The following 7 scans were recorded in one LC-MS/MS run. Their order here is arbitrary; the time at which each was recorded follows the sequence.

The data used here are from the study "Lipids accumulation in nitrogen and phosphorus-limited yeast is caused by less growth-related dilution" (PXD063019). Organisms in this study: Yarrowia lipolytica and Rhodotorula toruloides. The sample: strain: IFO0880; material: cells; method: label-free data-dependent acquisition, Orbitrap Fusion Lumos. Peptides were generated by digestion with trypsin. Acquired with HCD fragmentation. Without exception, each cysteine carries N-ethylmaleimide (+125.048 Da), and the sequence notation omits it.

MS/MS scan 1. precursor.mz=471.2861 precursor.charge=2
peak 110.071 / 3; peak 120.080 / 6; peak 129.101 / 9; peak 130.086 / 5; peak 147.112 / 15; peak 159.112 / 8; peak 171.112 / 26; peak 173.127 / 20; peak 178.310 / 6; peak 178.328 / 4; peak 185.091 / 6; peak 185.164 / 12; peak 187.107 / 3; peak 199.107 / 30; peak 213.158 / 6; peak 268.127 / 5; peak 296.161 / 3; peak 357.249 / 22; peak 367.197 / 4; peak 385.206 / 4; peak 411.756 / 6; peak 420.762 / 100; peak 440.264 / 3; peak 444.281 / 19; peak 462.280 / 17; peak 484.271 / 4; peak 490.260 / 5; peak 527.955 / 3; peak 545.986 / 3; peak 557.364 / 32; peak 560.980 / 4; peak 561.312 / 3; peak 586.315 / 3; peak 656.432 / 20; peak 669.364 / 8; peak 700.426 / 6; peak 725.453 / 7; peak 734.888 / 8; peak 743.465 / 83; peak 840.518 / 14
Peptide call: TPSVLSPLK (prob. 0.99)
Annotated peaks:
peak 110.071 / 3 [?]; peak 120.080 / 6 [?]; peak 129.101 / 9 [y1-H2O]; peak 130.086 / 5 [y1-NH3]; peak 147.112 / 15 [y1]; peak 159.112 / 8 [int(SV-CO)]; peak 171.112 / 26 [a2]; peak 173.127 / 20 [?]; peak 178.310 / 6 [?]; peak 178.328 / 4 [?]; peak 185.091 / 6 [int(PS)]; peak 185.164 / 12 [int(VL-CO)]; peak 187.107 / 3 [int(SV)]; peak 199.107 / 30 [b2]; peak 213.158 / 6 [int(VL)]; peak 268.127 / 5 [b3-H2O]; peak 296.161 / 3 [?]; peak 357.249 / 22 [y3]; peak 367.197 / 4 [b4-H2O]; peak 385.206 / 4 [b4]; peak 411.756 / 6 [y8-H2O^2+]; peak 420.762 / 100 [y8^2+]; peak 440.264 / 3 [?]; peak 444.281 / 19 [y4]; peak 462.280 / 17 [parent-H2O^2+]; peak 484.271 / 4 [?]; peak 490.260 / 5 [?]; peak 527.955 / 3 [?]; peak 545.986 / 3 [?]; peak 557.364 / 32 [y5]; peak 560.980 / 4 [?]; peak 561.312 / 3 [?]; peak 586.315 / 3 [?]; peak 656.432 / 20 [y6]; peak 669.364 / 8 [?]; peak 700.426 / 6 [?]; peak 725.453 / 7 [y7-H2O]; peak 734.888 / 8 [?]; peak 743.465 / 83 [y7]; peak 840.518 / 14 [y8]
Retention time: 50.6 min

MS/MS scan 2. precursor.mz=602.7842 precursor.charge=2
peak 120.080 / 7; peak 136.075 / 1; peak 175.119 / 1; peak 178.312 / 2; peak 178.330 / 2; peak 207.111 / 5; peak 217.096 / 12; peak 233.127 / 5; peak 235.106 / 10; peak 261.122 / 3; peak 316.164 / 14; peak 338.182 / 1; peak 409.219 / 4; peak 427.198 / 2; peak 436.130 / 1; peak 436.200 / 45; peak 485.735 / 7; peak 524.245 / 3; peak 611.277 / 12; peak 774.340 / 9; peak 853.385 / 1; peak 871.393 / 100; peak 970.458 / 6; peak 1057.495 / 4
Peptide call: FSVPYSDAYR (prob. 0.99)
Annotated peaks:
peak 120.080 / 7 [imm F]; peak 136.075 / 1 [imm Y]; peak 175.119 / 1 [y1]; peak 178.312 / 2 [?]; peak 178.330 / 2 [?]; peak 207.111 / 5 [a2]; peak 217.096 / 12 [b2-H2O]; peak 233.127 / 5 [int(PY-CO)]; peak 235.106 / 10 [b2]; peak 261.122 / 3 [int(PY)]; peak 316.164 / 14 [b3-H2O]; peak 338.182 / 1 [y2]; peak 409.219 / 4 [y3]; peak 427.198 / 2 [y7-H2O^2+]; peak 436.130 / 1 [?]; peak 436.200 / 45 [y7^2+]; peak 485.735 / 7 [y8^2+]; peak 524.245 / 3 [y4]; peak 611.277 / 12 [y5]; peak 774.340 / 9 [y6]; peak 853.385 / 1 [y7-H2O]; peak 871.393 / 100 [y7]; peak 970.458 / 6 [y8]; peak 1057.495 / 4 [y9]
Retention time: 52.1 min

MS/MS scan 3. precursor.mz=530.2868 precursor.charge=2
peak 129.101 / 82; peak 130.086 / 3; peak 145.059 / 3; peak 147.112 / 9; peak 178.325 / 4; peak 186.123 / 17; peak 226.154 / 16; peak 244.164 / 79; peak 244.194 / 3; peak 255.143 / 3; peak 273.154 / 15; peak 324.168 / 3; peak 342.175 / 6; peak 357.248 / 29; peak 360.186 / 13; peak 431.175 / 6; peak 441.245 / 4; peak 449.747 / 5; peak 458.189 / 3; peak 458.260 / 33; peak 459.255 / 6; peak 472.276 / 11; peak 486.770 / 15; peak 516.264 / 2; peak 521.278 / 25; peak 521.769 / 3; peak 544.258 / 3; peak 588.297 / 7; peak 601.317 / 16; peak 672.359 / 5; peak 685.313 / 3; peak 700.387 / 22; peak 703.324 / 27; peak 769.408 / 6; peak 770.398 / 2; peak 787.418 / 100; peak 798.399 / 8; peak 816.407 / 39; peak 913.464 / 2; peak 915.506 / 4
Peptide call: SGKSVEDLPK (prob. 0.99)
Annotated peaks:
peak 129.101 / 82 [y1-H2O]; peak 130.086 / 3 [y1-NH3]; peak 145.059 / 3 [b2]; peak 147.112 / 9 [y1]; peak 178.325 / 4 [?]; peak 186.123 / 17 [int(GK)]; peak 226.154 / 16 [y2-H2O]; peak 244.164 / 79 [y2]; peak 244.194 / 3 [?]; peak 255.143 / 3 [b3-H2O]; peak 273.154 / 15 [b3]; peak 324.168 / 3 [?]; peak 342.175 / 6 [b4-H2O]; peak 357.248 / 29 [y3]; peak 360.186 / 13 [b4]; peak 431.175 / 6 [int(SVED)]; peak 441.245 / 4 [b5-H2O]; peak 449.747 / 5 [y8-NH3^2+]; peak 458.189 / 3 [?]; peak 458.260 / 33 [y8^2+]; peak 459.255 / 6 [b5]; peak 472.276 / 11 [y4]; peak 486.770 / 15 [y9^2+]; peak 516.264 / 2 [?]; peak 521.278 / 25 [parent-H2O^2+]; peak 521.769 / 3 [parent-NH3^2+]; peak 544.258 / 3 [?]; peak 588.297 / 7 [b6]; peak 601.317 / 16 [y5]; peak 672.359 / 5 [?]; peak 685.313 / 3 [b7-H2O]; peak 700.387 / 22 [y6]; peak 703.324 / 27 [b7]; peak 769.408 / 6 [y7-H2O]; peak 770.398 / 2 [y7-NH3]; peak 787.418 / 100 [y7]; peak 798.399 / 8 [b8-H2O]; peak 816.407 / 39 [b8]; peak 913.464 / 2 [b9]; peak 915.506 / 4 [y8]
Retention time: 21.7 min

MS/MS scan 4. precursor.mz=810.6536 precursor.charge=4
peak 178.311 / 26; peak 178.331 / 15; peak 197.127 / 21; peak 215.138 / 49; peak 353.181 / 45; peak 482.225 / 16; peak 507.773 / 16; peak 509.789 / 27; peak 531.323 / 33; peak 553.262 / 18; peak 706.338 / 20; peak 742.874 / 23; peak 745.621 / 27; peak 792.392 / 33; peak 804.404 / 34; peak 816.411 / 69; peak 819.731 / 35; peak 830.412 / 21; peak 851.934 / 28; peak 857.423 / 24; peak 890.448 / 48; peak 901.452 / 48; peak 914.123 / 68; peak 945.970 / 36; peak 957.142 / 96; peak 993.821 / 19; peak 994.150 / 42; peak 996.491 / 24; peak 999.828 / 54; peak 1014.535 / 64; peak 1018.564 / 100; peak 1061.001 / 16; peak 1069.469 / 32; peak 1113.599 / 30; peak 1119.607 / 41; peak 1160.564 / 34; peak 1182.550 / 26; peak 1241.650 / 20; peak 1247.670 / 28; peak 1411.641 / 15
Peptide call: ELQEAVLHAQETSTAFNEQVLAEHEIFR (prob. 0.99)
Annotated peaks:
peak 178.311 / 26 [?]; peak 178.331 / 15 [?]; peak 197.127 / 21 [?]; peak 215.138 / 49 [a2]; peak 353.181 / 45 [b3-H2O]; peak 482.225 / 16 [b4-H2O]; peak 507.773 / 16 [y8^2+]; peak 509.789 / 27 [?]; peak 531.323 / 33 [?]; peak 553.262 / 18 [b5-H2O]; peak 706.338 / 20 [?]; peak 742.874 / 23 [y12^2+]; peak 745.621 / 27 [?]; peak 792.392 / 33 [?]; peak 804.404 / 34 [?]; peak 816.411 / 69 [y13^2+]; peak 819.731 / 35 [y21^3+]; peak 830.412 / 21 [y6]; peak 851.934 / 28 [y14^2+]; peak 857.423 / 24 [y22^3+]; peak 890.448 / 48 [y23^3+]; peak 901.452 / 48 [y7]; peak 914.123 / 68 [y24^3+]; peak 945.970 / 36 [y16^2+]; peak 957.142 / 96 [y25^3+]; peak 993.821 / 19 [?]; peak 994.150 / 42 [?]; peak 996.491 / 24 [y17^2+]; peak 999.828 / 54 [y26^3+]; peak 1014.535 / 64 [y8]; peak 1018.564 / 100 [?]; peak 1061.001 / 16 [y18^2+]; peak 1069.469 / 32 [?]; peak 1113.599 / 30 [y9]; peak 1119.607 / 41 [?]; peak 1160.564 / 34 [y20^2+]; peak 1182.550 / 26 [?]; peak 1241.650 / 20 [y10]; peak 1247.670 / 28 [?]; peak 1411.641 / 15 [?]
Retention time: 76.2 min

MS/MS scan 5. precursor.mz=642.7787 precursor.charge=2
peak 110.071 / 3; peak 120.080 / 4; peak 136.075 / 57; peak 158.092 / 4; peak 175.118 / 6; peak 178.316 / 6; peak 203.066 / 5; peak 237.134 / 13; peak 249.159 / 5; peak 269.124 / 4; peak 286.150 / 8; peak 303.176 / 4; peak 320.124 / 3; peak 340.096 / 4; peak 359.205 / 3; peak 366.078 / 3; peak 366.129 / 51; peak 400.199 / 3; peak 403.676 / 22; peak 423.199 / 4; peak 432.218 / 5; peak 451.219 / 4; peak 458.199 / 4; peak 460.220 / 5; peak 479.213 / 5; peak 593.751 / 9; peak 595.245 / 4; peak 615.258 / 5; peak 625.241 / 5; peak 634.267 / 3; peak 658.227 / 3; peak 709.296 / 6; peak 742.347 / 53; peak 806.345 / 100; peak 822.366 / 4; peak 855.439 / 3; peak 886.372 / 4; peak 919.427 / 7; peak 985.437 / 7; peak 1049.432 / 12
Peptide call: SDYLPNGDTM(ox)R (prob. 0.99)
Annotated peaks:
peak 110.071 / 3 [?]; peak 120.080 / 4 [?]; peak 136.075 / 57 [imm Y]; peak 158.092 / 4 [y1-NH3]; peak 175.118 / 6 [y1]; peak 178.316 / 6 [?]; peak 203.066 / 5 [b2]; peak 237.134 / 13 [?]; peak 249.159 / 5 [?]; peak 269.124 / 4 [int(PNG)]; peak 286.150 / 8 [?]; peak 303.176 / 4 [?]; peak 320.124 / 3 [?]; peak 340.096 / 4 [?]; peak 359.205 / 3 [y3-CH4SO]; peak 366.078 / 3 [?]; peak 366.129 / 51 [b3]; peak 400.199 / 3 [?]; peak 403.676 / 22 [y7^2+]; peak 423.199 / 4 [y3]; peak 432.218 / 5 [?]; peak 451.219 / 4 [y8-H2O^2+]; peak 458.199 / 4 [?]; peak 460.220 / 5 [y8^2+]; peak 479.213 / 5 [b4]; peak 593.751 / 9 [?]; peak 595.245 / 4 [y5]; peak 615.258 / 5 [?]; peak 625.241 / 5 [?]; peak 634.267 / 3 [parent-NH3^2+]; peak 658.227 / 3 [?]; peak 709.296 / 6 [y6]; peak 742.347 / 53 [y7-CH4SO]; peak 806.345 / 100 [y7]; peak 822.366 / 4 [?]; peak 855.439 / 3 [?]; peak 886.372 / 4 [?]; peak 919.427 / 7 [y8]; peak 985.437 / 7 [?]; peak 1049.432 / 12 [?]
Probable second peptide in the scan: VHYSSM(ox)FDAGR (2+, m/z 643.28): b2 237.13, y3 303.18, b3 400.20, y8 886.37, y9 1049.43
Retention time: 31.5 min

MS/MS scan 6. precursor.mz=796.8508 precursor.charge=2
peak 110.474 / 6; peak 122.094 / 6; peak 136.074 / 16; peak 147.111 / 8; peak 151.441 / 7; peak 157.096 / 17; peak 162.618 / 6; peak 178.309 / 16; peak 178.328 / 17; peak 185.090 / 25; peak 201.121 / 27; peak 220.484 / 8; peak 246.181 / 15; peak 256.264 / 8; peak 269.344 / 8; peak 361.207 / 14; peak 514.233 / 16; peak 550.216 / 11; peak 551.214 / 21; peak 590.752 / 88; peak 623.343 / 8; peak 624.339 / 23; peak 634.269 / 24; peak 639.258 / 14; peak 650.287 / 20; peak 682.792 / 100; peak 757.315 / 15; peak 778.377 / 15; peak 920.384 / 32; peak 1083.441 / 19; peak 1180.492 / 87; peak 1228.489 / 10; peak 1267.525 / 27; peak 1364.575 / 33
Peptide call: DLPSPYYNESHDR (prob. 0.99)
Annotated peaks:
peak 110.474 / 6 [?]; peak 122.094 / 6 [?]; peak 136.074 / 16 [imm Y]; peak 147.111 / 8 [?]; peak 151.441 / 7 [?]; peak 157.096 / 17 [int(PS-CO)]; peak 162.618 / 6 [?]; peak 178.309 / 16 [?]; peak 178.328 / 17 [?]; peak 185.090 / 25 [int(PS)]; peak 201.121 / 27 [a2]; peak 220.484 / 8 [?]; peak 246.181 / 15 [?]; peak 256.264 / 8 [?]; peak 269.344 / 8 [?]; peak 361.207 / 14 [?]; peak 514.233 / 16 [y4]; peak 550.216 / 11 [?]; peak 551.214 / 21 [?]; peak 590.752 / 88 [y9^2+]; peak 623.343 / 8 [?]; peak 624.339 / 23 [?]; peak 634.269 / 24 [y10^2+]; peak 639.258 / 14 [?]; peak 650.287 / 20 [?]; peak 682.792 / 100 [y11^2+]; peak 757.315 / 15 [y6]; peak 778.377 / 15 [?]; peak 920.384 / 32 [y7]; peak 1083.441 / 19 [y8]; peak 1180.492 / 87 [y9]; peak 1228.489 / 10 [?]; peak 1267.525 / 27 [y10]; peak 1364.575 / 33 [y11]
Retention time: 37.7 min

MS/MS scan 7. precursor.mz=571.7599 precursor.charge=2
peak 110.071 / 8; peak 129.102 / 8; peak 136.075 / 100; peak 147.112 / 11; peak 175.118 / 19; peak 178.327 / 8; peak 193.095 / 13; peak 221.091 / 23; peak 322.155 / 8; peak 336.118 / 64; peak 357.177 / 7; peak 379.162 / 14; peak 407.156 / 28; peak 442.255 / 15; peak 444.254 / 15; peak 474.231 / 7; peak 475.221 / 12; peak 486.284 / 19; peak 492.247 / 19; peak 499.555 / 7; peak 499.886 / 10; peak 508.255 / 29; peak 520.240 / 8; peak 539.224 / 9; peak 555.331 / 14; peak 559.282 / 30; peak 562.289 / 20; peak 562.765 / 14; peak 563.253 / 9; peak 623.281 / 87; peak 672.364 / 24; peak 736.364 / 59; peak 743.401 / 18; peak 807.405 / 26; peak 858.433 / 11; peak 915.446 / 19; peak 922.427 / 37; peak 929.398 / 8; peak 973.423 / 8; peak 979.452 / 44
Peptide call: YGDALDSVM(ox)R (prob. 0.99)
Annotated peaks:
peak 110.071 / 8 [?]; peak 129.102 / 8 [?]; peak 136.075 / 100 [imm Y]; peak 147.112 / 11 [?]; peak 175.118 / 19 [y1]; peak 178.327 / 8 [?]; peak 193.095 / 13 [a2]; peak 221.091 / 23 [b2]; peak 322.155 / 8 [y2]; peak 336.118 / 64 [b3]; peak 357.177 / 7 [int(GDAL)]; peak 379.162 / 14 [a4]; peak 407.156 / 28 [b4]; peak 442.255 / 15 [?]; peak 444.254 / 15 [y4-CH4SO]; peak 474.231 / 7 [?]; peak 475.221 / 12 [?]; peak 486.284 / 19 [?]; peak 492.247 / 19 [a5]; peak 499.555 / 7 [?]; peak 499.886 / 10 [?]; peak 508.255 / 29 [y4]; peak 520.240 / 8 [b5]; peak 539.224 / 9 [?]; peak 555.331 / 14 [?]; peak 559.282 / 30 [y5-CH4SO]; peak 562.289 / 20 [?]; peak 562.765 / 14 [?]; peak 563.253 / 9 [parent-NH3^2+]; peak 623.281 / 87 [y5]; peak 672.364 / 24 [y6-CH4SO]; peak 736.364 / 59 [y6]; peak 743.401 / 18 [y7-CH4SO]; peak 807.405 / 26 [y7]; peak 858.433 / 11 [y8-CH4SO]; peak 915.446 / 19 [y9-CH4SO]; peak 922.427 / 37 [y8]; peak 929.398 / 8 [?]; peak 973.423 / 8 [?]; peak 979.452 / 44 [y9]
Retention time: 35.9 min